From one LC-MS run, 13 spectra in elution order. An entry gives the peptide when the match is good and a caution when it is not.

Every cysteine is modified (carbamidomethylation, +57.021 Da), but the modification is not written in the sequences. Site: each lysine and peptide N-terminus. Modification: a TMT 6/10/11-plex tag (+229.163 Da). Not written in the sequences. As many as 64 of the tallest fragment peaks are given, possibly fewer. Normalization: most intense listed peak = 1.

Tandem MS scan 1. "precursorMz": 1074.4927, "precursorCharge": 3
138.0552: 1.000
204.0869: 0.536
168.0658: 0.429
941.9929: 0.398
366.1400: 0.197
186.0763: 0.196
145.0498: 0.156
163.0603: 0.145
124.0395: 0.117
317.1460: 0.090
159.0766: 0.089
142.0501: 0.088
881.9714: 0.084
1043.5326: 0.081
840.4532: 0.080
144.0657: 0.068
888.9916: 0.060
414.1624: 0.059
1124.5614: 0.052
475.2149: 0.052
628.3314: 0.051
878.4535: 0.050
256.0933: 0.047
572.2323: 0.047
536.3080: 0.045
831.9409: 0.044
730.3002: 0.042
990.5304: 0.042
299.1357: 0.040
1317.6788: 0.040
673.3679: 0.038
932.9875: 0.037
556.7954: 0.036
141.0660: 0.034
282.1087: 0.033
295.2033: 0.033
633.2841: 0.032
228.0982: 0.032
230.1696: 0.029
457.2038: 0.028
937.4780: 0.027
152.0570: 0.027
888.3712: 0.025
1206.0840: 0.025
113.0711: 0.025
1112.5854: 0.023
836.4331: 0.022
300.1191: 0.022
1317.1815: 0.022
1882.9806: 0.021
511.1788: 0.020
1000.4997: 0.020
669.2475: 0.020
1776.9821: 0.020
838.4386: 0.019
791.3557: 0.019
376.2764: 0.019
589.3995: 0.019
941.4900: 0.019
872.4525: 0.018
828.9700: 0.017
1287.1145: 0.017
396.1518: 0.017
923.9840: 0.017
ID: ASQNITYHCK, glycosylated (about 1541 Da of glycan, composition uncertain), taking the precursor as the M+1 isotope peak - 90%
Annotation:
| m/z | ion |
|---|---|
| 138.0552 | oxonium HexNAc fragment |
| 144.0657 | oxonium HexNAc fragment |
| 168.0658 | oxonium HexNAc-2H2O |
| 186.0763 | oxonium HexNAc-H2O |
| 204.0869 | oxonium HexNAc |
| 230.1696 | whole tag |
| 366.1400 | oxonium HexHexNAc |
| 376.2764 | y1 |
| 536.3080 | y2 |
| 628.3314 | Y1³⁺ |
| 673.3679 | y3 |
| 836.4331 | y4 |
| 840.4532 | Y0²⁺ |
| 937.4780 | y5 |
| 941.9929 | Y1²⁺ |
| 1043.5326 | Y2²⁺ |
| 1124.5614 | Y3²⁺ |
| 1882.9806 | Y1 |

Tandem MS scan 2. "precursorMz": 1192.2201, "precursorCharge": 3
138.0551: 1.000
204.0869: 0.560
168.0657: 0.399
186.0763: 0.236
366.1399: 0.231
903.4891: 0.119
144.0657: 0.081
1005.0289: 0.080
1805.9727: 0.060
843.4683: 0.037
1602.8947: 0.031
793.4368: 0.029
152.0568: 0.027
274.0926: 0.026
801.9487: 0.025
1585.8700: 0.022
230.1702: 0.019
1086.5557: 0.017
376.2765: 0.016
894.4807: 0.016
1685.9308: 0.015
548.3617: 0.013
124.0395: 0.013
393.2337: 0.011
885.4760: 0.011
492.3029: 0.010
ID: YVQNGTYTAK plus an N-glycan near 1972 Da; its composition is open - 90%
Annotation:
| m/z | ion |
|---|---|
| 138.0551 | oxonium HexNAc fragment |
| 144.0657 | oxonium HexNAc fragment |
| 168.0657 | oxonium HexNAc-2H2O |
| 186.0763 | oxonium HexNAc-H2O |
| 204.0869 | oxonium HexNAc |
| 230.1702 | whole tag |
| 366.1399 | oxonium HexHexNAc |
| 376.2765 | y1 |
| 393.2337 | b1 |
| 492.3029 | b2 |
| 548.3617 | y3 |
| 801.9487 | Y0²⁺ |
| 903.4891 | Y1²⁺ |
| 1005.0289 | Y2²⁺ |
| 1602.8947 | Y0 |
| 1805.9727 | Y1 |

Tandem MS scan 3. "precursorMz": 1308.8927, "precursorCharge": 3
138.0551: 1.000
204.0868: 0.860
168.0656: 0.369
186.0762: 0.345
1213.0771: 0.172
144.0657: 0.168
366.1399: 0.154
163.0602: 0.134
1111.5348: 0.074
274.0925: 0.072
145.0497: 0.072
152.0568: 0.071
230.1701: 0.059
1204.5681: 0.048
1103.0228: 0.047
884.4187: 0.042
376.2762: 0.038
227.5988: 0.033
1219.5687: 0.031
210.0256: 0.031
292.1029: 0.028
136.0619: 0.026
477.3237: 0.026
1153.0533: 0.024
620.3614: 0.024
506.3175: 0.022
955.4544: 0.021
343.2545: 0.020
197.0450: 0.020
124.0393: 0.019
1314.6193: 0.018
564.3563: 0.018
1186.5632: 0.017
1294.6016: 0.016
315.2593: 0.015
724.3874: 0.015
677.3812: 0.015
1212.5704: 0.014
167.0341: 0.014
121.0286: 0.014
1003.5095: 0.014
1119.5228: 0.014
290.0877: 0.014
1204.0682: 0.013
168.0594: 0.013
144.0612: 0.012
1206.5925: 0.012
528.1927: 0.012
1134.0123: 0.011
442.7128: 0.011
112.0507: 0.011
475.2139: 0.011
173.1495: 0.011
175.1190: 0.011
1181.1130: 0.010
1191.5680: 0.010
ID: LYNGPNDTYACCSTK plus an N-glycan near 1703 Da; its composition is open - 90%
Annotation:
| m/z | ion |
|---|---|
| 138.0551 | oxonium HexNAc fragment |
| 144.0657 | oxonium HexNAc fragment |
| 168.0656 | oxonium HexNAc-2H2O |
| 186.0762 | oxonium HexNAc-H2O |
| 204.0868 | oxonium HexNAc |
| 230.1701 | whole tag |
| 315.2593 | a1 |
| 343.2545 | b1 |
| 366.1399 | oxonium HexHexNAc |
| 376.2762 | y1 |
| 442.7128 | y5²⁺ |
| 477.3237 | y2 |
| 506.3175 | b2 |
| 528.1927 | oxonium Hex2HexNAc |
| 564.3563 | y3 |
| 620.3614 | b3 |
| 677.3812 | b4 |
| 724.3874 | y4 |
| 884.4187 | y5 |
| 955.4544 | y6 |
| 1003.5095 | b7 |
| 1111.5348 | Y0²⁺ |
| 1213.0771 | Y1²⁺ |
| 1219.5687 | y8 |
| 1314.6193 | Y2²⁺ |

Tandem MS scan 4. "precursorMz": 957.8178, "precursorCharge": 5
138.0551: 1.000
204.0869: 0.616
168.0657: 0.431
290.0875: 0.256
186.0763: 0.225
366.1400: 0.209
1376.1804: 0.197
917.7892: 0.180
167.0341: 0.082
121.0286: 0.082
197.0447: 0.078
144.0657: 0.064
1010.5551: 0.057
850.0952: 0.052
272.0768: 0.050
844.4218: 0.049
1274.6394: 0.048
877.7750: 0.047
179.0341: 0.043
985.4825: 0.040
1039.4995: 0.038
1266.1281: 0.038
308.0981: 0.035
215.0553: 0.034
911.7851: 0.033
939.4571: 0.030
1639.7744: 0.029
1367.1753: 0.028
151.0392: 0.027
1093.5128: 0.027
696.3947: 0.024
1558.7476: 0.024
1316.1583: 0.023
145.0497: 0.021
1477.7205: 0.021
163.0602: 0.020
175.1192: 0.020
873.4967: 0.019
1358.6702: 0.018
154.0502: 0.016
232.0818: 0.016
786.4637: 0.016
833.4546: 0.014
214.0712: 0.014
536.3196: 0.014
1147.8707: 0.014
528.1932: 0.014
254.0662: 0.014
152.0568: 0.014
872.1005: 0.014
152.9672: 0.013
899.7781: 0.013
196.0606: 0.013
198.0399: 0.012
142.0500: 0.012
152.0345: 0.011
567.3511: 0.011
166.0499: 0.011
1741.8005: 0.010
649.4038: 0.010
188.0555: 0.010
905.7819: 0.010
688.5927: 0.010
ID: HSIEHFNN[Glycan:HexNAc4Hex5NeuGc2]NTDHSHLFTLR - 90%
Molecular formula: C193[13C]4H303N40[15N]O96
Error: +7.0 ppm
Intensity explained: 80%
Bonds covered: 9 of 18
Protein: Kininogen-1 (Kng1, O08677)
Residues: 161-179
Annotation:
| m/z | ion |
|---|---|
| 138.0551 | oxonium HexNAc fragment |
| 144.0657 | oxonium HexNAc fragment |
| 168.0657 | oxonium HexNAc-2H2O |
| 175.1192 | y1 |
| 186.0763 | oxonium HexNAc-H2O |
| 204.0869 | oxonium HexNAc |
| 290.0875 | oxonium NeuGc-H2O |
| 308.0981 | oxonium NeuGc |
| 366.1400 | oxonium HexHexNAc |
| 528.1932 | oxonium Hex2HexNAc |
| 536.3196 | y4 |
| 567.3511 | b3 |
| 649.4038 | y5 |
| 688.5927 | Y1⁴⁺ |
| 696.3947 | b4 |
| 786.4637 | y6 |
| 833.4546 | b5 |
| 850.0952 | Y0³⁺ |
| 873.4967 | y7 |
| 917.7892 | Y1³⁺ |
| 985.4825 | Y2³⁺ |
| 1010.5551 | y8 |
| 1039.4995 | y17-NH3²⁺ |
| 1093.5128 | Y4³⁺ |
| 1274.6394 | Y0²⁺ |
| 1376.1804 | Y1²⁺ |
| 1477.7205 | Y2²⁺ |
| 1558.7476 | Y3²⁺ |
| 1639.7744 | Y4²⁺ |

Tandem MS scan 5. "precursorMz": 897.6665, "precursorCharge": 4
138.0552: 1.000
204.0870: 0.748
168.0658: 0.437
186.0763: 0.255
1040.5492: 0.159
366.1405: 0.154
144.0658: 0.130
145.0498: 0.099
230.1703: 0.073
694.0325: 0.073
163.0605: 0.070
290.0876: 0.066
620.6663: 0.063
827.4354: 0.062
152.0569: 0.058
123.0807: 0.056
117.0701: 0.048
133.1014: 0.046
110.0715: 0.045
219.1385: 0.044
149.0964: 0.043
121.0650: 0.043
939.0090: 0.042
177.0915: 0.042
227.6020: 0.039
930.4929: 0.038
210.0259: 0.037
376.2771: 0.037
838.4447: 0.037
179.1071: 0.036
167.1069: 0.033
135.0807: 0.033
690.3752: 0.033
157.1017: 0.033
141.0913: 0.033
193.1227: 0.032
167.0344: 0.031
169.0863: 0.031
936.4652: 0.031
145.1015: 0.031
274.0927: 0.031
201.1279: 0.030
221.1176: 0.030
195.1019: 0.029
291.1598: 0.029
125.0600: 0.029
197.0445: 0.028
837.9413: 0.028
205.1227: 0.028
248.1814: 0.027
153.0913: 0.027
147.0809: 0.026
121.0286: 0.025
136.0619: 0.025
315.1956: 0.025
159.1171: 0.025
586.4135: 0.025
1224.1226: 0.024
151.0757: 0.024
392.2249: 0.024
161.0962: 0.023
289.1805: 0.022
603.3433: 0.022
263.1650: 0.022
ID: IMESHPNGTFSAK, glycosylated (about 1711 Da of glycan, composition uncertain) - 90%
Annotation:
| m/z | ion |
|---|---|
| 110.0715 | immonium H |
| 138.0552 | oxonium HexNAc fragment |
| 144.0658 | oxonium HexNAc fragment |
| 168.0658 | oxonium HexNAc-2H2O |
| 186.0763 | oxonium HexNAc-H2O |
| 204.0870 | oxonium HexNAc |
| 230.1703 | whole tag |
| 274.0927 | oxonium NeuAc-H2O |
| 366.1405 | oxonium HexHexNAc |
| 376.2771 | y1 |
| 603.3433 | b3 |
| 690.3752 | b4 |
| 694.0325 | Y1³⁺ |
| 827.4354 | b5 |
| 939.0090 | Y0²⁺ |
| 1040.5492 | Y1²⁺ |

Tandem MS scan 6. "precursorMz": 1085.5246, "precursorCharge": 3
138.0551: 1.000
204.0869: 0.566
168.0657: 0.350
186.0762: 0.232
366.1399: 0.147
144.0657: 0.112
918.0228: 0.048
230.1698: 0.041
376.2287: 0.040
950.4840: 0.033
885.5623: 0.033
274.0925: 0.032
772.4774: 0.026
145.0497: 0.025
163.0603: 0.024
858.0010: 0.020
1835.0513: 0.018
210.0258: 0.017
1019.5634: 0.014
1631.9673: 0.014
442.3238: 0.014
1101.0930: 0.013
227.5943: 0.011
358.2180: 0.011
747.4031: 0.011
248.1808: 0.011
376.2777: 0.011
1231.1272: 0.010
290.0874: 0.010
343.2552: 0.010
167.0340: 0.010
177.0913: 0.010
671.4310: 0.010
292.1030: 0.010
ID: LVTQTIPCNK with an N-glycan of about 1623 Da, composition not settled - 90%
Annotation:
| m/z | ion |
|---|---|
| 138.0551 | oxonium HexNAc fragment |
| 144.0657 | oxonium HexNAc fragment |
| 168.0657 | oxonium HexNAc-2H2O |
| 186.0762 | oxonium HexNAc-H2O |
| 204.0869 | oxonium HexNAc |
| 230.1698 | whole tag |
| 343.2552 | b1 |
| 366.1399 | oxonium HexHexNAc |
| 376.2777 | y1 |
| 442.3238 | b2 |
| 671.4310 | b4 |
| 747.4031 | y4 |
| 772.4774 | b5 |
| 885.5623 | b6 |
| 918.0228 | Y1²⁺ |
| 1019.5634 | Y2²⁺ |
| 1631.9673 | Y0 |
| 1835.0513 | Y1 |

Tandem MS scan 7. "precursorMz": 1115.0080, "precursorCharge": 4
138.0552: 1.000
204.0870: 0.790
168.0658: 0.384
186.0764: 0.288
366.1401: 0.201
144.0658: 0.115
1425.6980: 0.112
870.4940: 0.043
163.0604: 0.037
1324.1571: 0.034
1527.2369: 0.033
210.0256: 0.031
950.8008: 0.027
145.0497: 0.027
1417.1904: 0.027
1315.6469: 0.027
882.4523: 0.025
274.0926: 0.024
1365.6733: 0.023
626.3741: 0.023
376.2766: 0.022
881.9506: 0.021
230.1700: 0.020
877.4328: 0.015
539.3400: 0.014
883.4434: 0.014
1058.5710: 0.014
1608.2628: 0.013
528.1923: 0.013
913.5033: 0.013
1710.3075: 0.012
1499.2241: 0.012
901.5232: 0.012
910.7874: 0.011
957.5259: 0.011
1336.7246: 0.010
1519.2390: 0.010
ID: LRNPCTSEQNCTSPFSYK plus an N-glycan near 1810 Da; its composition is open - 90%
Annotation:
| m/z | ion |
|---|---|
| 138.0552 | oxonium HexNAc fragment |
| 144.0658 | oxonium HexNAc fragment |
| 168.0658 | oxonium HexNAc-2H2O |
| 186.0764 | oxonium HexNAc-H2O |
| 204.0870 | oxonium HexNAc |
| 230.1700 | whole tag |
| 366.1401 | oxonium HexHexNAc |
| 376.2766 | y1 |
| 528.1923 | oxonium Hex2HexNAc |
| 539.3400 | y2 |
| 626.3741 | y3 |
| 870.4940 | b5 |
| 950.8008 | Y1³⁺ |
| 957.5259 | y6 |
| 1058.5710 | b7 |
| 1315.6469 | b9 |
| 1324.1571 | Y0²⁺ |
| 1425.6980 | Y1²⁺ |
| 1527.2369 | Y2²⁺ |
| 1608.2628 | Y3²⁺ |

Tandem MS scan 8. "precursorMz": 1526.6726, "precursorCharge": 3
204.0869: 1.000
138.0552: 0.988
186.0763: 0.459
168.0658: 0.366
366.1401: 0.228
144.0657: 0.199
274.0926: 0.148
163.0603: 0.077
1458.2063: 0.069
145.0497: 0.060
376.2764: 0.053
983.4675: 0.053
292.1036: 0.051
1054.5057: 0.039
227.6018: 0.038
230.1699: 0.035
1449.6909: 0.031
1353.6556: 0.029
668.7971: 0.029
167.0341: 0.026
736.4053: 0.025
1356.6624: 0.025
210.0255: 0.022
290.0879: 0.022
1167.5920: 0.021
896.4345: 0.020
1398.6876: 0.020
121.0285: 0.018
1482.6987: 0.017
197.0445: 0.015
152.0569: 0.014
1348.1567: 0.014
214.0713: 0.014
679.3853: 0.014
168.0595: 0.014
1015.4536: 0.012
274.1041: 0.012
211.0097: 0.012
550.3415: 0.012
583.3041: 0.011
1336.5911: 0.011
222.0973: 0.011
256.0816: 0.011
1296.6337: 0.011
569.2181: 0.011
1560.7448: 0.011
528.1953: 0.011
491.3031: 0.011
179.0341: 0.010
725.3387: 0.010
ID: SEHNDSYALLGELASCGSTDK carrying about 1865 Da of N-glycan of unsettled composition, taking the precursor as the M+1 isotope peak - 90%
Annotation:
| m/z | ion |
|---|---|
| 138.0552 | oxonium HexNAc fragment |
| 144.0657 | oxonium HexNAc fragment |
| 168.0658 | oxonium HexNAc-2H2O |
| 186.0763 | oxonium HexNAc-H2O |
| 204.0869 | oxonium HexNAc |
| 230.1699 | whole tag |
| 366.1401 | oxonium HexHexNAc |
| 376.2764 | y1 |
| 491.3031 | y2 |
| 528.1953 | oxonium Hex2HexNAc |
| 583.3041 | b3 |
| 679.3853 | y4 |
| 736.4053 | y5 |
| 896.4345 | y6 |
| 983.4675 | y7 |
| 1054.5057 | y8 |
| 1167.5920 | y9 |
| 1296.6337 | y10 |
| 1353.6556 | y11 |
| 1356.6624 | Y0²⁺ |
| 1398.6876 | b11-H2O |
| 1458.2063 | Y1²⁺ |

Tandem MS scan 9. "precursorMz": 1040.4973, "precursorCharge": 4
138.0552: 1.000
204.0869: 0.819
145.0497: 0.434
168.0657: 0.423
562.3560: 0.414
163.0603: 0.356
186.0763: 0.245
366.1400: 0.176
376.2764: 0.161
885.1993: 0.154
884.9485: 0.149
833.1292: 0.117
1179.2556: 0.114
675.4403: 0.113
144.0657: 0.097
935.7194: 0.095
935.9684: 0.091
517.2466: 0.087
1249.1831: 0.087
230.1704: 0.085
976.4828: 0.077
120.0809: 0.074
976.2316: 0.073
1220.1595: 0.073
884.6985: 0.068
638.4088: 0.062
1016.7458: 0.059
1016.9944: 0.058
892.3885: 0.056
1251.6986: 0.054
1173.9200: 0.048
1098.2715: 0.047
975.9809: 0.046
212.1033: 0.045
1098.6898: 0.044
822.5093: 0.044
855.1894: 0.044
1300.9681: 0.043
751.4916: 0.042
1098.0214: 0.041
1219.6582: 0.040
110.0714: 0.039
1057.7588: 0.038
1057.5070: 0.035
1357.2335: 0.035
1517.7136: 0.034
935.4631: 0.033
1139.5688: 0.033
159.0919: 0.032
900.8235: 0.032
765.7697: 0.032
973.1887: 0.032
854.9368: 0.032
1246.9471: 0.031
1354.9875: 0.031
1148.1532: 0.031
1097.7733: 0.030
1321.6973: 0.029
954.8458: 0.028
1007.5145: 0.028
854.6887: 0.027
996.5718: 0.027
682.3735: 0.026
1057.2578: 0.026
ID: LSHDGNETLPLHLYVK plus an N-glycan near 1865 Da; its composition is open - 90%
Annotation:
| m/z | ion |
|---|---|
| 110.0714 | immonium H |
| 138.0552 | oxonium HexNAc fragment |
| 144.0657 | oxonium HexNAc fragment |
| 168.0657 | oxonium HexNAc-2H2O |
| 186.0763 | oxonium HexNAc-H2O |
| 204.0869 | oxonium HexNAc |
| 230.1704 | whole tag |
| 366.1400 | oxonium HexHexNAc |
| 376.2764 | y1 |
| 638.4088 | y3 |
| 682.3735 | b4 |
| 751.4916 | y4 |
| 833.1292 | Y1³⁺ |
| 900.8235 | Y2³⁺ |
| 954.8458 | Y3³⁺ |
| 1098.6898 | y7 |
| 1249.1831 | Y1²⁺ |

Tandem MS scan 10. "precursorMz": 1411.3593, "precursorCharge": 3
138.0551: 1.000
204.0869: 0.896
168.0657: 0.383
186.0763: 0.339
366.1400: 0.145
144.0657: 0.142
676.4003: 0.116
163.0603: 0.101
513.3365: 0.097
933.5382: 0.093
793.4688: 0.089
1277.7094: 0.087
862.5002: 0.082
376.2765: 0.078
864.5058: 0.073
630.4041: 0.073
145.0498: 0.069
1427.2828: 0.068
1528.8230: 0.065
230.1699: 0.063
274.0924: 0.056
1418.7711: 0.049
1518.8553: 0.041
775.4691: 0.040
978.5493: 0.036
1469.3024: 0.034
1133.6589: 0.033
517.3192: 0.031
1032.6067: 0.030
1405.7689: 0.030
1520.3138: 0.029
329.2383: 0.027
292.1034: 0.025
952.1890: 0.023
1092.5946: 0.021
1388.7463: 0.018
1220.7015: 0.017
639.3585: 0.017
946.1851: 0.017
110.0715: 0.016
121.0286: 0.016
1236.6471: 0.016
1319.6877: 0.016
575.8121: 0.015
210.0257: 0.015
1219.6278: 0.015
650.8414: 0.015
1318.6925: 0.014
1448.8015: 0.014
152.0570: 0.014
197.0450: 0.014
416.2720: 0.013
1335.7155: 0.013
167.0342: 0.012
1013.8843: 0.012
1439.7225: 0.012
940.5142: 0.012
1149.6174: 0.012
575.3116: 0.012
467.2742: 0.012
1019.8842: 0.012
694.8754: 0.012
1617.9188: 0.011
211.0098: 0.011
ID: VSTLYANNGSVLQGSTVASVYHK with an N-glycan of about 1379 Da, composition not settled - 90%
Annotation:
| m/z | ion |
|---|---|
| 110.0715 | immonium H |
| 138.0551 | oxonium HexNAc fragment |
| 144.0657 | oxonium HexNAc fragment |
| 168.0657 | oxonium HexNAc-2H2O |
| 186.0763 | oxonium HexNAc-H2O |
| 204.0869 | oxonium HexNAc |
| 230.1699 | whole tag |
| 329.2383 | b1 |
| 366.1400 | oxonium HexHexNAc |
| 376.2765 | y1 |
| 416.2720 | b2 |
| 467.2742 | y6²⁺ |
| 513.3365 | y2 |
| 517.3192 | b3 |
| 630.4041 | b4 |
| 639.3585 | y10²⁺ |
| 676.4003 | y3 |
| 694.8754 | y11-NH3²⁺ |
| 775.4691 | y4 |
| 793.4688 | b5 |
| 862.5002 | y5 |
| 864.5058 | b6 |
| 933.5382 | y6 |
| 978.5493 | b7 |
| 1032.6067 | y7 |
| 1092.5946 | b8 |
| 1133.6589 | y8 |
| 1149.6174 | b9 |
| 1236.6471 | b10 |
| 1277.7094 | y10 |
| 1318.6925 | b11-NH3 |
| 1319.6877 | b11-NH3 13C |
| 1335.7155 | b11 |
| 1388.7463 | y11-NH3 |
| 1405.7689 | y11 |
| 1427.2828 | Y0²⁺ |
| 1448.8015 | b12 |
| 1518.8553 | y12 |
| 1528.8230 | Y1²⁺ |
| 1617.9188 | y13 |

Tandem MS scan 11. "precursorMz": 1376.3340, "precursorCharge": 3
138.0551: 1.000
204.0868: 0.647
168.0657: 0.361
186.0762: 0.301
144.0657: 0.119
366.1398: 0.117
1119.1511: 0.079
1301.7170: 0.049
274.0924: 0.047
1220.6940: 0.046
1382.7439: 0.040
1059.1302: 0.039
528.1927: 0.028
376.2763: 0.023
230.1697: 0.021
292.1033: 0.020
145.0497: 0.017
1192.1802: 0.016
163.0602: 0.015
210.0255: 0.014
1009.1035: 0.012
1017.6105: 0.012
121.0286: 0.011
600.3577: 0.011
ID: none found

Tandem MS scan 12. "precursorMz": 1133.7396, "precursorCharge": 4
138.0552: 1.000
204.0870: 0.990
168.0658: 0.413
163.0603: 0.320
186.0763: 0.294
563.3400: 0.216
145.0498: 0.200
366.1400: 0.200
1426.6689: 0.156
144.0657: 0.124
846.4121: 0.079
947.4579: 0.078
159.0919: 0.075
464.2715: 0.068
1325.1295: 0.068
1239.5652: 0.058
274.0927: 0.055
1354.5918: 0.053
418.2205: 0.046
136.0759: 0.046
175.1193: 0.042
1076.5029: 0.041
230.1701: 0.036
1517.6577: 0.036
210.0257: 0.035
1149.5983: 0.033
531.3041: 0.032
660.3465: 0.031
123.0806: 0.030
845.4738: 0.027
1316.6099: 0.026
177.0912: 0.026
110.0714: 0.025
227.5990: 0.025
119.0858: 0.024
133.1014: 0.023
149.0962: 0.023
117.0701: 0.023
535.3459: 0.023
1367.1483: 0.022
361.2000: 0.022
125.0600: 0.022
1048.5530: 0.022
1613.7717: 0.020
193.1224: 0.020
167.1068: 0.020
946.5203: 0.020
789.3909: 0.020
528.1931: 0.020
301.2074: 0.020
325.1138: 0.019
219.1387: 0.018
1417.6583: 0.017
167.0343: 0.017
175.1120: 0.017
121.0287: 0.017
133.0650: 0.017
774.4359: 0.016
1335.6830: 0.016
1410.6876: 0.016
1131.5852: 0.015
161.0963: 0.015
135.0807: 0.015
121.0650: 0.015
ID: AYVPNATWYDYETGEELGWR with an N-glycan of about 1882 Da, composition not settled, taking the precursor as the M+1 isotope peak - 90%
Annotation:
| m/z | ion |
|---|---|
| 136.0759 | immonium Y |
| 138.0552 | oxonium HexNAc fragment |
| 144.0657 | oxonium HexNAc fragment |
| 159.0919 | immonium W |
| 168.0658 | oxonium HexNAc-2H2O |
| 175.1193 | y1 |
| 186.0763 | oxonium HexNAc-H2O |
| 204.0870 | oxonium HexNAc |
| 230.1701 | whole tag |
| 274.0927 | oxonium NeuAc-H2O |
| 301.2074 | b1 |
| 361.2000 | y2 |
| 366.1400 | oxonium HexHexNAc |
| 418.2205 | y3 |
| 464.2715 | b2 |
| 528.1931 | oxonium Hex2HexNAc |
| 531.3041 | y4 |
| 535.3459 | a3 |
| 563.3400 | b3 |
| 660.3465 | y5 |
| 774.4359 | b5 |
| 789.3909 | y6 |
| 845.4738 | b6 |
| 846.4121 | y7 |
| 946.5203 | b7 |
| 947.4579 | y8 |
| 1076.5029 | y9 |
| 1239.5652 | y10 |
| 1325.1295 | Y0²⁺ |
| 1354.5918 | y11 |
| 1410.6876 | b10 |
| 1426.6689 | Y1²⁺ |
| 1517.6577 | y12 |

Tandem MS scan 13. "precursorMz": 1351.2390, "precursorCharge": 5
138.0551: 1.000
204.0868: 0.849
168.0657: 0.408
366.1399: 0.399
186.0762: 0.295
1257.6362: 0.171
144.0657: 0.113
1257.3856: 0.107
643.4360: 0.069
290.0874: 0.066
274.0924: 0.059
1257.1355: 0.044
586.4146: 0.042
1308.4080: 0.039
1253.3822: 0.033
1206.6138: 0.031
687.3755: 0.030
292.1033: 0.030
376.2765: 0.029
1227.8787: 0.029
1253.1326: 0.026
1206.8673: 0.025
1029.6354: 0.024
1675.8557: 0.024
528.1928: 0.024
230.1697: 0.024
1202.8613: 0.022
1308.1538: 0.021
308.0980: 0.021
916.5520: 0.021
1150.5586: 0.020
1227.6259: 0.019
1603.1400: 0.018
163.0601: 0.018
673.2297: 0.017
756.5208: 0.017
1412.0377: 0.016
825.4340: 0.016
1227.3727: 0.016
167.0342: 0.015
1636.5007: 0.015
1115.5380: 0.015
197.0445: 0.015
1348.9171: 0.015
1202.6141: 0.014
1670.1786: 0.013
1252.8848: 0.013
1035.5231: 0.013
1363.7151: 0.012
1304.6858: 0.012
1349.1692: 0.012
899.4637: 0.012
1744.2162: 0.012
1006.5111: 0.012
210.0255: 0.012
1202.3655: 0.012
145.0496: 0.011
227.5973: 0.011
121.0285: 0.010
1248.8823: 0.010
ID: none found

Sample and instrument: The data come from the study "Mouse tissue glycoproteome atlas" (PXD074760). Biological source: Mus musculus. This study builds a tissue-resolved N-glycoproteome and proteome atlas of adult male and female C57BL/6N mice across 19 tissues to find sex-linked glycosylation differences. For each tissue, digests from five male and five female mice plus a pooled reference were TMT11plex-labelled, then analysed as HILIC-enriched glycopeptide and unenriched peptide fractions. Sample conditions: strain: C57BL/6N; material: small intestine; extract: glycopeptide enriched (ZIC-HILIC); sex: 5 male and 5 female mice plus pooled reference in one TMT set. Enzyme: trypsin. Measured on Orbitrap Exploris 240 (HCD).